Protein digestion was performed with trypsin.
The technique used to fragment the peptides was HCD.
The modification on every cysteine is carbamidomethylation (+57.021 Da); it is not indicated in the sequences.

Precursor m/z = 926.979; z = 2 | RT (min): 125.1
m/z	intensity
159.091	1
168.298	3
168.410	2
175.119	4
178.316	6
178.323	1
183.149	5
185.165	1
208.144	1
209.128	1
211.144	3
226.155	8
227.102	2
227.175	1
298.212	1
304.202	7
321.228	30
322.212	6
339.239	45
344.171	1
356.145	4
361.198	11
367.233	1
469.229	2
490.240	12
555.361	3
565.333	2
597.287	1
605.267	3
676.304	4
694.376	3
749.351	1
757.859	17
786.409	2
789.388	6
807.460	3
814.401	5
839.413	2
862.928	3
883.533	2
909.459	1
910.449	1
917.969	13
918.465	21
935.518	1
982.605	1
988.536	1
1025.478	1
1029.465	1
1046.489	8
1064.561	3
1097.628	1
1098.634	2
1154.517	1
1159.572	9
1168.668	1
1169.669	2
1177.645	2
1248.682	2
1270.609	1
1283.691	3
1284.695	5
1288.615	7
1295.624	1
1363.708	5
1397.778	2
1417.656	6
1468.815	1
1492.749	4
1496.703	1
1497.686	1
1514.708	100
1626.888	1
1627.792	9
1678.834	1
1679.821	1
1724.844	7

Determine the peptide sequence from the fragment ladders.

The neutral mass calculated from the precursor m/z 926.979 and charge 2+ is 1851.943 Da.

The y ions, taken from the C-terminus, build up from water plus a proton (19.018):
y1 175.119: +156.101 = R
y2 361.198: +186.079 = W
y3 490.240: +129.042 = E
y4 605.267: +115.027 = D
y5 676.304: +71.037 = A
y6 789.388: +113.084 = L/I
y8 1046.489: +257.101 = tentatively A + W, or C(+57.02) + P, or E + Q, order unknown
y9 1159.572: +113.083 = L/I
y10 1288.615: +129.043 = E
y11 1417.656: +129.041 = E
y12 1514.708: +97.052 = P
y13 1627.792: +113.084 = L/I
y14 1724.844: +97.052 = P
The gap from the last y ion to the whole peptide (MH+) is 128.11, which corresponds to K

Take a proton (1.007) as the start and read the b series from the N-terminus:
b2 226.155: +225.148 = tentatively K + P, order unknown
b3 339.239: +113.084 = L/I
b5 565.333: +226.094 = tentatively E + P, order unknown
b6 694.376: +129.043 = E
b7 807.460: +113.084 = L/I
b8 935.518: +128.058 = Q
b9 1064.561: +129.043 = E
b10 1177.645: +113.084 = L/I
b11 1248.682: +71.037 = A
b12 1363.708: +115.026 = D
b13 1492.749: +129.041 = E
b14 1678.834: +186.085 = W
From the last b ion to the whole peptide (MH+, less water): 156.11 = R

Calculated mass 1851.937 Da; matched peptide KPIPEELQELADEWR. These steps cannot tell L from I.

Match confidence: 99%
Fragment annotation:
ion	m/z
y1 +R	175.119
y2 +W	361.198
y3 +E	490.240
y4 +D	605.267
y5 +A	676.304
y6 +L	789.388
y8 +QE	1046.489
y9 +L	1159.572
y10 +E	1288.615
y11 +E	1417.656
y12 +P	1514.708
y12++	757.859
y13 +I	1627.792
y13++	814.401
y14 +P	1724.844
y14++	862.928
b2 +KP	226.155
b3 +I	339.239
b5 +PE	565.333
b6 +E	694.376
b7 +L	807.460
b8 +Q	935.518
b9 +E	1064.561
b10 +L	1177.645
b11 +A	1248.682
b12 +D	1363.708
b13 +E	1492.749
b14 +W	1678.834
y2-NH3	344.171
y8-NH3	1029.465
y10-H2O	1270.609
y12-H2O	1496.703
y12-NH3	1497.686
y12-NH3++	749.351
b2-H2O	208.144
b2-NH3	209.128
b3-H2O	321.228
b3-NH3	322.212
prec-H2O++	917.969
prec-NH3++	918.465
PI-CO internal	183.149
PI internal	211.144
PE internal	227.102
PEE internal	356.145
IPEE internal	469.229
PEELQ internal	597.287
immonium W	159.091